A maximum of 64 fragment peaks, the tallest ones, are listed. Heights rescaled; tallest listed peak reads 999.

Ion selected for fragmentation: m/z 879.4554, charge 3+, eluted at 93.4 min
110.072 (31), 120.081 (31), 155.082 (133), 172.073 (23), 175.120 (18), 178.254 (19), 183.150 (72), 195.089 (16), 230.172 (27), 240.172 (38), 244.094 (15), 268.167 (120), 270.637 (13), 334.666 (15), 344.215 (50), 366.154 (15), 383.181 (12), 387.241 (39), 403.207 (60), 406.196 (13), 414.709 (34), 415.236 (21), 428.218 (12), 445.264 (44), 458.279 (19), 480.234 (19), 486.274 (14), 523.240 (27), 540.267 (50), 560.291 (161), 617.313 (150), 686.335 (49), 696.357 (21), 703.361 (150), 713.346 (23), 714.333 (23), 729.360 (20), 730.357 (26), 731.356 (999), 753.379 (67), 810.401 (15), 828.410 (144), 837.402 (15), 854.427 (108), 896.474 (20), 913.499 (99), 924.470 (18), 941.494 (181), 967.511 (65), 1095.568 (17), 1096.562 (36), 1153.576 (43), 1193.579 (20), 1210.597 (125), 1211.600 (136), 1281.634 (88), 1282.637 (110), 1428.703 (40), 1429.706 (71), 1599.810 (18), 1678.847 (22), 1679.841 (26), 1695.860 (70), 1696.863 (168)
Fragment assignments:
m/z 110.072: immonium H
m/z 120.081: immonium F
m/z 155.082: internal PG
m/z 172.073: internal GN
m/z 175.120: y1
m/z 195.089: internal HG
m/z 230.172: tag ion
m/z 244.094: internal GGE
m/z 268.167: internal IPG
m/z 270.637: y5 2+
m/z 344.215: b1
m/z 366.154: internal HGGN
m/z 403.207: y4
m/z 415.236: internal PGLF
m/z 445.264: b2
m/z 486.274: internal PGLFA
m/z 523.240: y5-NH3
m/z 540.267: y5
m/z 560.291: b3
m/z 617.313: b4
m/z 696.357: y7
m/z 703.361: a5
m/z 713.346: b5-H2O
m/z 714.333: b5-NH3
m/z 731.356: b5
m/z 753.379: y8
m/z 810.401: b6-H2O
m/z 828.410: b6
m/z 837.402: y9-NH3
m/z 854.427: y9
m/z 896.474: y19-NH3 2+
m/z 913.499: a7
m/z 924.470: b7-NH3
m/z 941.494: b7
m/z 967.511: y10
m/z 1095.568: b9
m/z 1096.562: y11
m/z 1153.576: y12
m/z 1193.579: y13-NH3
m/z 1210.597: y13
m/z 1211.600: y13 M+1
m/z 1281.634: y14
m/z 1282.637: y14 M+1
m/z 1428.703: y15
m/z 1678.847: y18-NH3
m/z 1679.841: y18-NH3 M+1
m/z 1695.860: y18
First choice: [TMT6plex]-NTDGNPIPGLFAGGEITGGVHGGNR (99%)
Chemical formula: C110[13C]4H179N34[15N]O37
Theoretical neutral mass: 2635.3306 Da
Bond coverage: 20 of 24
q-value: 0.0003
Organism: Desulfitobacterium hafniense
Order taken from the database: P8-G9, G19-V20, G22-N24

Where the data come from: The sample analysed here came from Desulfitobacterium hafniense DCB-2. Conditions of this sample: strain: DCB-2; material: cells; extract: OFF-Gel peptide fraction; fraction: 05. For digestion, trypsin was used. Peptides were fragmented with HCD and the spectra were recorded on Orbitrap Fusion Lumos.